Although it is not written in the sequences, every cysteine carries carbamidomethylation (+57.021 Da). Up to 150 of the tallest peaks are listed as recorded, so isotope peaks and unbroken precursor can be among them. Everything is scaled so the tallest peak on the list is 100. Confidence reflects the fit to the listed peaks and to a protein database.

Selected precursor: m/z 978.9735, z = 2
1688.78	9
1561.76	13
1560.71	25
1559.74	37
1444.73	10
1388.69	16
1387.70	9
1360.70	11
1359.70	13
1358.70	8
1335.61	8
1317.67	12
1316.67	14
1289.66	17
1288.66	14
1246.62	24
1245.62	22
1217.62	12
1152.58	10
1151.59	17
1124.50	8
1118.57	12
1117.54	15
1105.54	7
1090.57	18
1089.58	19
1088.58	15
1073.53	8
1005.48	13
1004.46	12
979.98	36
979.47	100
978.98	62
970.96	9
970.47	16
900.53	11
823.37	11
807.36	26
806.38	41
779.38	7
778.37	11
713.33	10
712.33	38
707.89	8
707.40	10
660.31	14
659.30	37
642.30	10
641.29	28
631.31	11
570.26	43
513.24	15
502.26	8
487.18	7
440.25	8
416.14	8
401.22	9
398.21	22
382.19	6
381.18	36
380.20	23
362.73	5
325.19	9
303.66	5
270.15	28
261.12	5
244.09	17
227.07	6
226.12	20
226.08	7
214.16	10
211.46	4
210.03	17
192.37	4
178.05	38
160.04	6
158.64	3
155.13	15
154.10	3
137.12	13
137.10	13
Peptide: FSR(+10.01)EEFPTLQAAGDQDK(+8.01) (confidence 0.99)
Modifications: a heavy SILAC label on R3 and a heavy SILAC label on K17
Calculated mass: 1955.9344 Da
Error: -1.0 ppm
Cleavages seen: 12 of 16
Order not shown by the fragments: F1-R3, P7-T8
Matched peaks: 137.12 y1-18, 155.13 y1, 244.09 internal-DQ, 270.15 y2, 380.20 y3-18, 381.18 y3-17, 382.19 y3-17 iso1, 398.21 y3, 401.22 b3, 416.14 internal-GDQD, 513.24 y4, 570.26 y5, 631.31 a5, 641.29 y6, 642.30 y6 iso1, 659.30 b5, 660.31 b5 iso1, 712.33 y7, 713.33 y7 iso1, 778.37 a6, 779.38 a6 iso1, 806.38 b6, 823.37 y8-17, 970.47 p-17^2, 978.98 p^2, 979.47 p^2 iso1, 979.98 p^2 iso2, 1004.46 b8, 1117.54 b9, 1151.59 y11, 1217.62 a10, 1245.62 b10, 1246.62 b10 iso1, 1288.66 a11, 1289.66 a11 iso1, 1316.67 b11, 1317.67 b11 iso1, 1359.70 a12, 1360.70 a12 iso1, 1387.70 b12, 1444.73 b13, 1559.74 b14

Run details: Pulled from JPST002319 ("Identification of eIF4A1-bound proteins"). The sample was taken from Homo sapiens. Conditions of this sample: strain: HEK293; material: cells; extract: streptavidin pulldown; silac mix: light naive cells vs heavy SBP-tagged eIF4A1-expressing cells. Protein digestion was performed with trypsin. Mass spectrometer: Q Exactive.